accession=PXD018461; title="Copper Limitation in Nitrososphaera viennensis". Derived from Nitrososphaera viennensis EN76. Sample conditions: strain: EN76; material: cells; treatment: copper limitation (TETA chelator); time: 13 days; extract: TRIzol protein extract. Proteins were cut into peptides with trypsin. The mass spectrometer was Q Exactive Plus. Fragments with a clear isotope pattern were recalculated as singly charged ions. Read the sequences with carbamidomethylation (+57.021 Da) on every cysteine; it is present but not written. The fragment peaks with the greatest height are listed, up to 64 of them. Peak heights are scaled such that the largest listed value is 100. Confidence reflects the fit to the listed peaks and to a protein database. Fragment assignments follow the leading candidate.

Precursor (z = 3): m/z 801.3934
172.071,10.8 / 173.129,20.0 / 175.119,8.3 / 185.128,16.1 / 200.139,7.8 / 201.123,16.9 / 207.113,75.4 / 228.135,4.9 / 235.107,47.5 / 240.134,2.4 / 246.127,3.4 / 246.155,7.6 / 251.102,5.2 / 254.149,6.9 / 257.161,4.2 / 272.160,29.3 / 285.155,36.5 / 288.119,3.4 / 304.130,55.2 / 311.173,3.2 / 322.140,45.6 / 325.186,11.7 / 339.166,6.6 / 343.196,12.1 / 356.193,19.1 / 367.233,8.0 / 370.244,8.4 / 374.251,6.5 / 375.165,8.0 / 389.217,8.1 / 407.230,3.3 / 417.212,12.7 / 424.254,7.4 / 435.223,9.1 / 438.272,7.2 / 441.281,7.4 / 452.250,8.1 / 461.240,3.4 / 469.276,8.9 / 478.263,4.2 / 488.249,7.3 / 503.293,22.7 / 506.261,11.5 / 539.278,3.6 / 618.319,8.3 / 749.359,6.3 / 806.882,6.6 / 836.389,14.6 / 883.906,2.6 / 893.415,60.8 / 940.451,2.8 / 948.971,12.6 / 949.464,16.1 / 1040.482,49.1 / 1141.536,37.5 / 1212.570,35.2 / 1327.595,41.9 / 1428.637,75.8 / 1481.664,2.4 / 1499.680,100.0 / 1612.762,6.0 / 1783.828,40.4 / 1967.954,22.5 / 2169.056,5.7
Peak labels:
| m/z | ion |
|---|---|
| 175.119 | y1 |
| 246.155 | y2 |
| 374.251 | y3 |
| 503.293 | y4 |
| 618.319 | y5 |
| 749.359 | y6 |
| 836.389 | y7 |
| 893.415 | y8 |
| 1040.482 | y9 |
| 1141.536 | y10 |
| 1212.570 | y11 |
| 1327.595 | y12 |
| 1428.637 | y13 |
| 1499.680 | y14 |
| 1612.762 | y15 |
| 806.882 | y15++ |
| 1783.828 | y17 |
| 1967.954 | y19 |
| 235.107 | b2 |
| 322.140 | b3 |
| 435.223 | b4 |
| 506.261 | b5 |
| 1481.664 | y14-H2O |
| 883.906 | y17-NH3++ |
| 940.451 | y18-NH3++ |
| 304.130 | b3-H2O |
| 417.212 | b4-H2O |
| 488.249 | b5-H2O |
| 207.113 | a2 |
| 407.230 | a4 |
| 478.263 | a5 |
| 172.071 | int. GN |
| 173.129 | int. SL-CO |
| 185.128 | int. LA |
| 200.139 | int. KA |
| 201.123 | int. SL |
| 228.135 | int. NI |
| 251.102 | int. YS |
| 254.149 | int. SLA-H2O |
| 272.160 | int. SLA |
| 285.155 | int. LGN |
| 288.119 | int. ATD |
| 356.193 | int. ALGN |
Rank 1: AYSLALGNIATDATFGSMDEKAR - 99%
Molecular formula: C103H164N28O36S
Mass error: -0.0 ppm
Explained intensity: 87%
Backbone bonds with an ion: 20 of 22
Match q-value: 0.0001
Taxon: Nitrososphaera viennensis